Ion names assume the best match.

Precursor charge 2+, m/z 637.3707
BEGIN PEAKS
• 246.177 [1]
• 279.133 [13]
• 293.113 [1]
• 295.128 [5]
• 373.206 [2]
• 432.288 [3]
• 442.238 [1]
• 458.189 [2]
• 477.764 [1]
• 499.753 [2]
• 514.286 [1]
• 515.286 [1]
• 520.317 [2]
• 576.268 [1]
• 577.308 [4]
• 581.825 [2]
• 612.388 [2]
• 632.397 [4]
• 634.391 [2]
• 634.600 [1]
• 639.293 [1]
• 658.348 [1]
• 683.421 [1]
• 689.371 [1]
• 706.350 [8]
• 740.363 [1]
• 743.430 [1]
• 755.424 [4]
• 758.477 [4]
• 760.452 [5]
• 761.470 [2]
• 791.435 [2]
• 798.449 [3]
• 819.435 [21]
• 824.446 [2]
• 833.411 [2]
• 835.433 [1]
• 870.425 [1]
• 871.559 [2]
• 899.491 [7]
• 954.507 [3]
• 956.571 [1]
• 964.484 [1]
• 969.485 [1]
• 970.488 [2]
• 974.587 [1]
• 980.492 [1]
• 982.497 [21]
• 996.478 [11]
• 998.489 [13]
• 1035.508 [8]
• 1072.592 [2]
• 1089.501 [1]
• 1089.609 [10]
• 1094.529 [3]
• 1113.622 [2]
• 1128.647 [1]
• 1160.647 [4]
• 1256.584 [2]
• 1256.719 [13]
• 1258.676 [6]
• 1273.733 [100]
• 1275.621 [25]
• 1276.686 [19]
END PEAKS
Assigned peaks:
  246.177 y2 +VK
  432.288 y4 +SV
  632.397 y6 +LS
  760.452 y7 +Q
  974.587 y8 +K(+86.04)
  1089.609 y9 +D
  1160.647 y10 +A
  514.286 b4
  755.424 b6 +QL
  743.430 y7-17
  956.571 y8-18
  1072.592 y9-17
  824.446 b7-18
  1273.733 precursor
Rank 1: LADK(+86.04)QLSSVVK
Conf.: 40%
Alternative assignments: other, 60%
Neutral mass: 1272.727 Da

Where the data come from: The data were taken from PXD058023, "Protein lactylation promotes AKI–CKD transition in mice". Sample organism: Mus musculus. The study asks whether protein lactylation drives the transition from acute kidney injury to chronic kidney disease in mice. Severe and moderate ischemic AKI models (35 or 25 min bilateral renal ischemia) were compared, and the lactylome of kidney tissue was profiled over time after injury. Sample conditions: material: kidney. The enzyme used for digestion was trypsin. MS/MS acquired on timsTOF Pro. Processing: isotope clusters collapsed and converted to charge 1; other peaks left as measured.